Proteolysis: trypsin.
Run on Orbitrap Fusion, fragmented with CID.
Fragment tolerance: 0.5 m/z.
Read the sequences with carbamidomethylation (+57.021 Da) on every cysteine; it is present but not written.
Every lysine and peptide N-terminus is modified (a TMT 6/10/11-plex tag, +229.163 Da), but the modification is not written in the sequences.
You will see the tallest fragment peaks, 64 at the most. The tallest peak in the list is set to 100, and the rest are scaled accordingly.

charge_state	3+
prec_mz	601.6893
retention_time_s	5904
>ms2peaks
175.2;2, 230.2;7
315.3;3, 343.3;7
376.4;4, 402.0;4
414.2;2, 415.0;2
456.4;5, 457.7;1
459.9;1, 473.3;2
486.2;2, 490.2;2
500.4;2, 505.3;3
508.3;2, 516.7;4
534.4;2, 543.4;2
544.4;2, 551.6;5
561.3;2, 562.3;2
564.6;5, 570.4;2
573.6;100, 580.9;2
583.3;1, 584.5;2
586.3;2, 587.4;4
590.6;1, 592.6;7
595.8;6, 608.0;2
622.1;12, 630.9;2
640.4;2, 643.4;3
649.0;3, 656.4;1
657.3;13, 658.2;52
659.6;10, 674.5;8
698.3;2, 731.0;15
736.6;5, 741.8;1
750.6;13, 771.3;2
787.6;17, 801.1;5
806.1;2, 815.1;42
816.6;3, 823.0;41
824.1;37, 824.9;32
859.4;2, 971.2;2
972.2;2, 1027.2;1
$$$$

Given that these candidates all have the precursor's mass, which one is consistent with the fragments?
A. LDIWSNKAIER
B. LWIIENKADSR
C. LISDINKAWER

C, that is, LISDINKAWER.

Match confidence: 99%
Ions assigned: 573.6 = y7²⁺; 658.2 = b4; 815.1 = b10²⁺; 731.0 = y10²⁺; 750.6 = b9²⁺; 657.3 = b8²⁺; 622.1 = b7²⁺ or y8-H2O²⁺; 674.5 = y9²⁺; 343.3 = b1; 595.8 = parent-H2O³⁺; 456.4 = b2; 516.7 = y6²⁺; 315.3 = a1; 473.3 = y3-NH3; 561.3 = y4; 543.4 = b3; 771.3 = b5; 630.9 = y8²⁺